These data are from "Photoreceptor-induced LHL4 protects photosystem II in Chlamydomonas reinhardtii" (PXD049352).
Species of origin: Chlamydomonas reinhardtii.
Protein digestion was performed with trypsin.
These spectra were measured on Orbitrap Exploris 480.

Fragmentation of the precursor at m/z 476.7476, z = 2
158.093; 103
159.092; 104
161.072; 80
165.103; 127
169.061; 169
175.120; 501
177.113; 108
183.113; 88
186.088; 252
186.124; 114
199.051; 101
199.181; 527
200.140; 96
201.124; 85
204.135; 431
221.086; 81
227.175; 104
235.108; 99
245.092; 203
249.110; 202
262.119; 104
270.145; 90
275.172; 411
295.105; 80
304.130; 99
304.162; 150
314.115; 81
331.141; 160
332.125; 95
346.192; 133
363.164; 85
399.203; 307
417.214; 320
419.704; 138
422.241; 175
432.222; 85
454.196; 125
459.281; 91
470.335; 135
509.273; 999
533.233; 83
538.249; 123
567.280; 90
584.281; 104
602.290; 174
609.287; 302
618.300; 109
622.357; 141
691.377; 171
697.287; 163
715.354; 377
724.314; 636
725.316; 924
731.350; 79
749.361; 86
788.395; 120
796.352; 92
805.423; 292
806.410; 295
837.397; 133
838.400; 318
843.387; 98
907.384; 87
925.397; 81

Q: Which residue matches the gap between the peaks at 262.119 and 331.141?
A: Observed difference: 69.022. Matching residue: serine (S) with dehydration. Residue mass: 69.021.

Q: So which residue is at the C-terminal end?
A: Residue: lysine (K).

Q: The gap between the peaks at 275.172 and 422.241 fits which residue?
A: The match is phenylalanine (F): gap 147.069, residue mass 147.068.

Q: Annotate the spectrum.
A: 509.273: y(5), 204.135: y(2), 275.172: y(3), 417.214: S(-18.01)ISF internal, 805.423: y(8), 245.092: b(2)-NH3, 422.241: y(4), 691.377: y(7), 331.141: b(3), 622.357: y(6), 346.192: y(7)++, 788.395: y(8)-NH3, 186.124: y(2)-H2O, 262.119: b(2), 270.145: S(-18.01)IS internal, 749.361: b(7), 363.164: SFAG internal, 314.115: b(3)-NH3, 731.350: b(7)-H2O

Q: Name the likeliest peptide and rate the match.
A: FNS(-18.01)ISFAGK
Chance of being right: 90%